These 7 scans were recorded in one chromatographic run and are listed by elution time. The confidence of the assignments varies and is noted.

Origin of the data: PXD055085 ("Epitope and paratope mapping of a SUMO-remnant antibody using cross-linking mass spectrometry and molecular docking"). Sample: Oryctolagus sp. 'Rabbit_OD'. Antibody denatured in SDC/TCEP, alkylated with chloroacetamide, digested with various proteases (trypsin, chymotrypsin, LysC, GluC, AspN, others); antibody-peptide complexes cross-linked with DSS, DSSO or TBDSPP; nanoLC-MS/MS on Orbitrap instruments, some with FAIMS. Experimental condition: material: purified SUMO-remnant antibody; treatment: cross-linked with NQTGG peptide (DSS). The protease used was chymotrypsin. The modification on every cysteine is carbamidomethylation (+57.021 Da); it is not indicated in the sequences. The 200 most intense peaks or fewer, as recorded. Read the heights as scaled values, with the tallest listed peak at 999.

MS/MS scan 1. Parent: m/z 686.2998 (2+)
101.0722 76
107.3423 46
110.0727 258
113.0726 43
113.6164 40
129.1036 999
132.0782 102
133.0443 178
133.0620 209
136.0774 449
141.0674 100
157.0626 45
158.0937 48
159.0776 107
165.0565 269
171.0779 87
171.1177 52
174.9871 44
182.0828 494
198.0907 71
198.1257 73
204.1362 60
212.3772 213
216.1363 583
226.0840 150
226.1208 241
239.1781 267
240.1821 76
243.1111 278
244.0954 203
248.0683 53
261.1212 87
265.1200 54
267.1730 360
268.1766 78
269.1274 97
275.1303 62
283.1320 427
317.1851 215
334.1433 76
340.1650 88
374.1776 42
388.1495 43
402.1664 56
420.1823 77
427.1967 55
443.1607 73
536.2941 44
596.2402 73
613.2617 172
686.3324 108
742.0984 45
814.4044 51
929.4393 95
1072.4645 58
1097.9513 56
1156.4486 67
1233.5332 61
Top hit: SKTPQNSADCTY
Conf.: secure, 99%
Other contenders: nothing close
Molecular formula: C55H86N16O23S | Error: +5.7 ppm
Assigned peaks: 216.1363 [b2], 182.0828 [y1], 136.0774 [imm. Y], 283.1320 [y2], 317.1851 [b3], 133.0443 [imm. C(cam)], 613.2617 [PQNSAD internal], 929.4393 [b9], 340.1650 [PQN internal], 101.0722 [imm. Q], 198.1257 [b2-H2O], 443.1607 [y3], 427.1967 [PQNS internal], 265.1200 [y2-H2O], 814.4044 [b8], 388.1495 [NSAD internal]

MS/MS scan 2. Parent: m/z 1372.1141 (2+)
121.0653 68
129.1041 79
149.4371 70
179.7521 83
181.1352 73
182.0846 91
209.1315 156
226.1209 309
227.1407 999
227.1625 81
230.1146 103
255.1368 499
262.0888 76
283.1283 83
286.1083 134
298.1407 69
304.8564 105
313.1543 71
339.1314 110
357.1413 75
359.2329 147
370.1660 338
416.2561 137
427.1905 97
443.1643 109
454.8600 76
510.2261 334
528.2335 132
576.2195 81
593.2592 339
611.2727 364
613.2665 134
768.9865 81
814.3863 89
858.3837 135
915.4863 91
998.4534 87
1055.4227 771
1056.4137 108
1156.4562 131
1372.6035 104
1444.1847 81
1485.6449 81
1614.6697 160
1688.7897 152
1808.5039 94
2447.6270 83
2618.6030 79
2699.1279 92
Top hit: (+26)-EVDGTTQTTGIENSKTPQNSADCTY
Conf.: probable, 90%
Other contenders: nothing close
Error: +7.7 ppm
Assigned peaks: 227.1407 [a2], 1055.4227 [y9], 255.1368 [b2], 611.2727 [b6-H2O], 370.1660 [b3], 510.2261 [b5-H2O], 226.1209 [PQ internal], 1614.6697 [y14], 1688.7897 [b16], 858.3837 [b8], 613.2665 [PQNSAD internal], 528.2335 [b5], 1156.4562 [y10], 443.1643 [y3], 230.1146 [TQ internal], 427.1905 [b4], 182.0846 [y1], 998.4534 [b10-H2O], 283.1283 [y2], 1485.6449 [y13], 262.0888 [CT internal]

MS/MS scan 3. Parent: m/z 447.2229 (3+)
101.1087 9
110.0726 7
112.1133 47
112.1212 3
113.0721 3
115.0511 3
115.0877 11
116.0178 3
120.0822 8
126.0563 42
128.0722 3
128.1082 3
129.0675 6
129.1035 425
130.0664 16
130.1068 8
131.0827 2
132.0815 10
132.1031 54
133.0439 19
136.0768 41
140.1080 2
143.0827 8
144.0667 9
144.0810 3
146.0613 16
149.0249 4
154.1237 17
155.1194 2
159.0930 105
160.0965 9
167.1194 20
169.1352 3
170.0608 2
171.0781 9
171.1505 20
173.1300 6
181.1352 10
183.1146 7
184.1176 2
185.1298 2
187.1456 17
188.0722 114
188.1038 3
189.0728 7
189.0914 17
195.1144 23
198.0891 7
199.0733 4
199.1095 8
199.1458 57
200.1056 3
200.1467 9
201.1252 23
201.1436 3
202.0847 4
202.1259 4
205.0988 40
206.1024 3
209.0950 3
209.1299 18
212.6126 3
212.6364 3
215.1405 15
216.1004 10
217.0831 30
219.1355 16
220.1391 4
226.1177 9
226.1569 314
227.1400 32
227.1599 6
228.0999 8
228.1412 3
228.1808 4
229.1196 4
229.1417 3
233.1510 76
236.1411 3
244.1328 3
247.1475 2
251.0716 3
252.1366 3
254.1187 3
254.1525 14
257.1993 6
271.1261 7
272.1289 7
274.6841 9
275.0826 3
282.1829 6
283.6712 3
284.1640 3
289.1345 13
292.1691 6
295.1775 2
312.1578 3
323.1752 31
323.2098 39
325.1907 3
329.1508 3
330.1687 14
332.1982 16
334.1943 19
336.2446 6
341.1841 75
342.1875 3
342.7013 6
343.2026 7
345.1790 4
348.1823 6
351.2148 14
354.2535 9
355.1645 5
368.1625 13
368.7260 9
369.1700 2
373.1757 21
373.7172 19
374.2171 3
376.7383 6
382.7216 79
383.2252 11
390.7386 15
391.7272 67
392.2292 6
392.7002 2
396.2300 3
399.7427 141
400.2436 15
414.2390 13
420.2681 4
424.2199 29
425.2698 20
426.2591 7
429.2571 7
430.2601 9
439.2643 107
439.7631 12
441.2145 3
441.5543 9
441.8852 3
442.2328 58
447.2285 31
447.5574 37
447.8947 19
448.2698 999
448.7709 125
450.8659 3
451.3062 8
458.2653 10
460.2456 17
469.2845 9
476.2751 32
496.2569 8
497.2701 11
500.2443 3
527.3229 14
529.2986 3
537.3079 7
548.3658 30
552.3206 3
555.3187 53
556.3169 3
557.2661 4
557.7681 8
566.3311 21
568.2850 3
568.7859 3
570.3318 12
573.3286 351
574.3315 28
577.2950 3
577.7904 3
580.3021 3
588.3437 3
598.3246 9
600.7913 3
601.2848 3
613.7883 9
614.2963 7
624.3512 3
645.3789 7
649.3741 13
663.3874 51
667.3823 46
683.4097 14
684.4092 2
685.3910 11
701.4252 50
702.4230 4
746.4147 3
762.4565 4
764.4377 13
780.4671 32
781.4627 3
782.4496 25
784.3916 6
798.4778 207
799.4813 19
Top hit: (+26)-LSNTNCKKYW
Conf.: outside chance, 35%
Other contenders: nothing close
Assigned peaks: 159.0930 [imm. W], 341.1841 [b3], 442.2328 [b4], 199.1458 [a2], 112.1133 [a1], 136.0768 [imm. Y], 205.0988 [y1], 227.1400 [b2], 323.1752 [b3-H2O], 424.2199 [b4-H2O], 133.0439 [imm. C(cam)], 209.1299 [b2-H2O], 368.1625 [y2], 414.2390 [a4], 160.0965 [imm. W isotope], 101.1087 [imm. K], 200.1467 [a2 isotope], 496.2569 [y3], 784.3916 [y5], 557.2661 [y8^2+], 568.2850 [b9^2+], 206.1024 [y1 isotope], 342.1875 [b3 isotope], 441.2145 [precursor-H2O^3+], 500.2443 [y7^2+], 568.7859 [b9^2+ isotope], 228.1412 [b2 isotope], 624.3512 [y4], 140.1080 [b1], 392.7002 [y5^2+]

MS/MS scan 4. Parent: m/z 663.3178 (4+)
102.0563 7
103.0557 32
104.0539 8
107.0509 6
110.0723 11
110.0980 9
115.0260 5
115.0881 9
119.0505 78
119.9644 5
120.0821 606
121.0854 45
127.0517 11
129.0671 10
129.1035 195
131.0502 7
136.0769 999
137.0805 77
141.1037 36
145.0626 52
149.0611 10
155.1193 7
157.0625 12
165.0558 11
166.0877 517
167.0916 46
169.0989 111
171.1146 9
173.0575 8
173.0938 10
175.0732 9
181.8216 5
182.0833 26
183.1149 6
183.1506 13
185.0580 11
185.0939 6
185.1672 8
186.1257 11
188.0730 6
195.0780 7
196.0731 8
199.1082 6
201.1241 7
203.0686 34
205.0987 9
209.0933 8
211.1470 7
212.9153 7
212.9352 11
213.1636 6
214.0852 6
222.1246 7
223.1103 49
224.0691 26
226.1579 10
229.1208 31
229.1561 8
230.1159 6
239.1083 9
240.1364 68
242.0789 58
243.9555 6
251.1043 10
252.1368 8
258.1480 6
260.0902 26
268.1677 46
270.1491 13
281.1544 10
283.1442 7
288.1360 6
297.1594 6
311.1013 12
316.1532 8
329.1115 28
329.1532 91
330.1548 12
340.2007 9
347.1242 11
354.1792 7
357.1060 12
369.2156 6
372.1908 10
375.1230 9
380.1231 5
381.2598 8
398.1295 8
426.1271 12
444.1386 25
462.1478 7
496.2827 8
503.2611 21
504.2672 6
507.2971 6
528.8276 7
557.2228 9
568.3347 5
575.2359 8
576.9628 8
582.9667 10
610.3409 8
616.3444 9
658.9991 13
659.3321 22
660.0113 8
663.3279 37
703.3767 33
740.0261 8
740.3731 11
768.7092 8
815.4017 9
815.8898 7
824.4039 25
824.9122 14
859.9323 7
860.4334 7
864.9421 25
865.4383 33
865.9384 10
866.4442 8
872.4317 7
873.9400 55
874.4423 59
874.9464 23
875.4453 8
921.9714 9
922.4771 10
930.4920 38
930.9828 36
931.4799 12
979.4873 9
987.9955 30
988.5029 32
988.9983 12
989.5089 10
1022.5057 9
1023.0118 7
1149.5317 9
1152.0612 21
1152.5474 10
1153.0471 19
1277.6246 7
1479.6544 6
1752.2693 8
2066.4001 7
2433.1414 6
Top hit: EKNGKAEDNYKTTPAVLDSDGSYF at M+1
Conf.: probable, 90%
Other contenders: nothing close
Molecular formula: C115H173N29O43
Assigned peaks: 136.0769 [imm. Y], 120.0821 [imm. F], 166.0877 [y1], 169.0989 [PA internal], 329.1532 [y2], 137.0805 [imm. Y isotope], 240.1364 [b2-H2O], 874.4423 [b16^2+ isotope], 242.0789 [SDG-H2O internal], 873.9400 [b16^2+], 145.0626 [GS internal], 223.1103 [SY-CO internal], 167.0916 [y1 isotope], 268.1677 [PAV internal], 121.0854 [imm. F isotope], 930.4920 [b17^2+], 141.1037 [PA-CO internal], 203.0686 [DS internal], 865.4383 [b16-NH3^2+], 988.5029 [b18^2+ isotope], 229.1208 [LD internal], 987.9955 [b18^2+], 260.0902 [SDG internal], 824.4039 [b15^2+], 864.9421 [b16-H2O^2+], 874.9464 [b16^2+ 2nd isotope], 659.3321 [b18^3+ isotope], 1152.0612 [b22-H2O^2+], 1153.0471 [b22-NH3^2+ isotope], 824.9122 [b15^2+ isotope], 658.9991 [b18^3+], 270.1491 [b5-H2O^2+], 988.9983 [b18^2+ 2nd isotope], 330.1548 [y2 isotope], 347.1242 [SDGS internal], 185.0580 [DS-H2O internal], 186.1257 [GK internal], 740.3731 [b13^2+], 127.0517 [GS-H2O internal], 865.9384 [b16-NH3^2+ isotope], 989.5089 [b18^2+ 3rd isotope], 1152.5474 [b22-NH3^2+], 251.1043 [SY internal], 582.9667 [b16^3+], 372.1908 [b3], 922.4771 [b17-NH3^2+ isotope], 1149.5317 [b10], 171.1146 [AV internal], 979.4873 [b18-NH3^2+], 921.9714 [b17-NH3^2+], 175.0732 [DS-CO internal], 815.4017 [b15-H2O^2+], 1022.5057 [b19-H2O^2+], 173.0575 [DG internal], 610.3409 [b6-H2O], 866.4442 [b16-NH3^2+ 2nd isotope], 316.1532 [LDS internal], 185.1672 [VL-CO internal], 496.2827 [PAVLD internal], 875.4453 [b16^2+ 3rd isotope], 201.1241 [LD-CO internal], 1277.6246 [b11], 1023.0118 [b19-H2O^2+ isotope], 815.8898 [b15-NH3^2+], 872.4317 [b8], 102.0563 [a1], 354.1792 [b3-H2O], 258.1480 [b2], 369.2156 [TPAV internal], 199.1082 [TP internal], 213.1636 [VL internal]

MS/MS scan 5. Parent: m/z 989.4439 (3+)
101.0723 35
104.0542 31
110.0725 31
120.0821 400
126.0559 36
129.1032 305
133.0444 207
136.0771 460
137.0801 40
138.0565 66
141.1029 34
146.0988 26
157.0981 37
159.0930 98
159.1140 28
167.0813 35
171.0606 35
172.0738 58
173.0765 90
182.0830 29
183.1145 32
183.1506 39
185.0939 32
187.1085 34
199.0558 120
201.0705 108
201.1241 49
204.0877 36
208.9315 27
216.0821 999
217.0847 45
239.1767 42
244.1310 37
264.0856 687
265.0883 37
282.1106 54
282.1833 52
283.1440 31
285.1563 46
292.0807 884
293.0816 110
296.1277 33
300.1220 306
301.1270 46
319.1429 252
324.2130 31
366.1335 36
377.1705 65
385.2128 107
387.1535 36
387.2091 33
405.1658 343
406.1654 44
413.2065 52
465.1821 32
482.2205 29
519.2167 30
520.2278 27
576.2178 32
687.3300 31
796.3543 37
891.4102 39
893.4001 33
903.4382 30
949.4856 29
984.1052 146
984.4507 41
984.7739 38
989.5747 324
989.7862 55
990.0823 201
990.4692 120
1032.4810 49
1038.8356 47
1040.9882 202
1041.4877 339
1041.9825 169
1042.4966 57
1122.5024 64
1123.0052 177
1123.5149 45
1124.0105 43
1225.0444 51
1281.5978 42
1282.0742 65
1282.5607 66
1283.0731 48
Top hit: CMINGFYPSDISVEWEKNGKAEDNY
Conf.: probable, 90%
Other contenders: nothing close
Molecular formula: C130H188N32O44S2 | Error: +6.7 ppm
Assigned peaks: 292.0807 [b2], 264.0856 [a2], 136.0771 [imm. Y], 120.0821 [imm. F], 405.1658 [b3], 1041.4877 [y18^2+ isotope], 300.1220 [PSD internal], 319.1429 [NGF internal], 133.0444 [a1], 1040.9882 [y18^2+], 1041.9825 [y18^2+ 2nd isotope], 293.0816 [b2 isotope], 159.0930 [imm. W], 377.1705 [a3], 1122.5024 [y19^2+], 172.0738 [NG internal], 282.1106 [PSD-H2O internal], 413.2065 [PSDI internal], 1032.4810 [y18-NH3^2+], 201.1241 [IS internal], 285.1563 [ING internal], 301.1270 [PSD internal isotope], 406.1654 [b3 isotope], 1281.5978 [y22^2+], 137.0801 [imm. Y isotope], 265.0883 [a2 isotope], 796.3543 [y7], 157.0981 [PS-CO internal], 387.1535 [b3-H2O], 167.0813 [PS-H2O internal], 187.1085 [SV internal], 296.1277 [y2], 183.1145 [IS-H2O internal], 185.0939 [PS internal], 104.0542 [imm. M], 519.2167 [b4], 182.0830 [y1], 159.1140 [SV-CO internal]

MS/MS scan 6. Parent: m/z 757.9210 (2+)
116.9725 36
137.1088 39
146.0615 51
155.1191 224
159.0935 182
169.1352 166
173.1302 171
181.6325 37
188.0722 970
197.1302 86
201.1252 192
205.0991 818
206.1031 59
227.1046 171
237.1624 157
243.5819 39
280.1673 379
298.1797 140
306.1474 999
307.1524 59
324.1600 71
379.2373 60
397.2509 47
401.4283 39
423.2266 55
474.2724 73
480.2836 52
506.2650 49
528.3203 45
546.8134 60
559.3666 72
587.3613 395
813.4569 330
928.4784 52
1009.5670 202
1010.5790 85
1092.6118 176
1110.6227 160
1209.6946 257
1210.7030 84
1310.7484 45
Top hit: (+26)-VKGYLPEPVTVTW
Conf.: favoured, 65%
Other contenders: nothing close
Assigned peaks: 306.1474 [y2], 205.0991 [y1], 587.3613 [b5], 280.1673 [PVT-H2O internal], 813.4569 [b7], 1209.6946 [b11], 1009.5670 [b9], 201.1252 [VT internal], 159.0935 [imm. W], 1092.6118 [b10-H2O], 173.1302 [VT-CO internal], 227.1046 [PE internal], 169.1352 [PV-CO internal], 1110.6227 [b10], 237.1624 [b2-NH3], 298.1797 [PVT internal], 197.1302 [PV internal], 1010.5790 [b9 isotope], 1210.7030 [b11 isotope], 474.2724 [b4], 559.3666 [a5], 324.1600 [PEP internal], 546.8134 [b10-H2O^2+], 206.1031 [y1 isotope], 307.1524 [y2 isotope], 423.2266 [PEPV internal], 928.4784 [y8], 506.2650 [y4], 397.2509 [PVTV internal], 1310.7484 [b12]

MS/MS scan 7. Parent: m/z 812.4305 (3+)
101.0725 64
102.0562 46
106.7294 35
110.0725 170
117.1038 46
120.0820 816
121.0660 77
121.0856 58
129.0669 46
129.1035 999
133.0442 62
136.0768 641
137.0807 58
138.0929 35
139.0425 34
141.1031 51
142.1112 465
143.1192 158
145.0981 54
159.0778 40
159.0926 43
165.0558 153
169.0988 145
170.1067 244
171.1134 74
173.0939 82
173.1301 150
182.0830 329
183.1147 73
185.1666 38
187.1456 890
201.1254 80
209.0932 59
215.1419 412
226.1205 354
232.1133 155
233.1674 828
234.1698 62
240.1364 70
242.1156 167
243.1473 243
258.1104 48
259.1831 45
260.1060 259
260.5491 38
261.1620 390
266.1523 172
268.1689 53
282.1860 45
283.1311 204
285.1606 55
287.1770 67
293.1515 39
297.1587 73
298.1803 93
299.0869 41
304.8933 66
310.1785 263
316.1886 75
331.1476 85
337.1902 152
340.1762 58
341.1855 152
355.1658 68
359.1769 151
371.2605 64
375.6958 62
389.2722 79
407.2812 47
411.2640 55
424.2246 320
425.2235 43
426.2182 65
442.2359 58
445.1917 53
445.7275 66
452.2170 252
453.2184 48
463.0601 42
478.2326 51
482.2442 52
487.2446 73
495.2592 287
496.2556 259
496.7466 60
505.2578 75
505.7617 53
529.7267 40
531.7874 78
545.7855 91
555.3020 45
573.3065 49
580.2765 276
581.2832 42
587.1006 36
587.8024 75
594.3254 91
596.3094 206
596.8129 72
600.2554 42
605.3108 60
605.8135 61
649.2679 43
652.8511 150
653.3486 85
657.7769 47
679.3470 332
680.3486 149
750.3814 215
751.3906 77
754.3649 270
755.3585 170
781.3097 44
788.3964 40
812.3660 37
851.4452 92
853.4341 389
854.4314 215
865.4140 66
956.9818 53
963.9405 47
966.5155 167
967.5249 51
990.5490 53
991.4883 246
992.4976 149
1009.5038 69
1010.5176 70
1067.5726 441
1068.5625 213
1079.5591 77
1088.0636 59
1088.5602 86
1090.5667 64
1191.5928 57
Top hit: IFPPAADQVATGTVTIVCVANKY
Conf.: secure, 99%
Other contenders: nothing close
Molecular formula: C110H175N27O33S | Error: +5.3 ppm
Assigned peaks: 233.1674 [a2], 120.0820 [imm. F], 136.0768 [imm. Y], 1067.5726 [y9], 261.1620 [b2], 853.4341 [y7], 182.0830 [y1], 424.2246 [y3], 495.2592 [y4], 580.2765 [PPAADQ internal], 754.3649 [y6], 310.1785 [y2], 452.2170 [PPAAD internal], 243.1473 [b2-H2O], 854.4314 [y7 isotope], 266.1523 [PPA internal], 966.5155 [y8], 337.1902 [PPAA internal], 359.1769 [VCV internal], 594.3254 [y5], 1088.5602 [y21^2+ isotope], 331.1476 [CVA internal], 1079.5591 [y21-NH3^2+], 1010.5176 [b10], 240.1364 [PAA internal], 355.1658 [PAAD internal], 101.0725 [imm. Q], 133.0442 [imm. C(cam)], 234.1698 [a2 isotope], 1088.0636 [y21^2+], 121.0856 [imm. F isotope], 137.0807 [imm. Y isotope], 285.1606 [VAN internal], 445.1917 [CVAN internal], 967.5249 [y8 isotope], 478.2326 [y4-NH3], 453.2184 [PPAAD internal isotope], 258.1104 [AAD internal], 581.2832 [PPAADQ internal isotope], 293.1515 [y2-NH3]